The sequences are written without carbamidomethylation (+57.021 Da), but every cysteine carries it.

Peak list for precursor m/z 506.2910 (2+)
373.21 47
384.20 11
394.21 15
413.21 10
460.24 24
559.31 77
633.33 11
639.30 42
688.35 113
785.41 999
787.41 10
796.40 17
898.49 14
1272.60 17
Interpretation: LIPEVSPEK (99%)
Modifications: none
Molecular formula: C46H78N10O15
Calculated mass: 1010.5648 Da
Precursor mass error: +2.6 ppm
Share of listed intensity explained: 95%
Backbone bonds with an ion: 6 of 8
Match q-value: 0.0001
Measured neutral mass: 1010.567 Da
Annotation: 373.21 is y(3), 384.20 is y(7)-H2O^2+, 413.21 is internal PEVS, 460.24 is y(4), 559.31 is y(5), 639.30 is internal PEVSPE, 688.35 is y(6), 785.41 is y(7), 898.49 is y(8)

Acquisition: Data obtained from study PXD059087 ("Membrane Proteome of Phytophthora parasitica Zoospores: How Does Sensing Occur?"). Sample: Phytophthora nicotianae. Sample conditions: material: zoospore flagella membrane fraction; time: zoospore stage; medium: V8 liquid medium, then 2% water agar for 7 days, zoospores released in water; extract: membrane-enriched (Mem-PER), SDS-PAGE gel band in-gel tryptic digest. Protein digestion was performed with trypsin. Spectra from timsTOF Pro.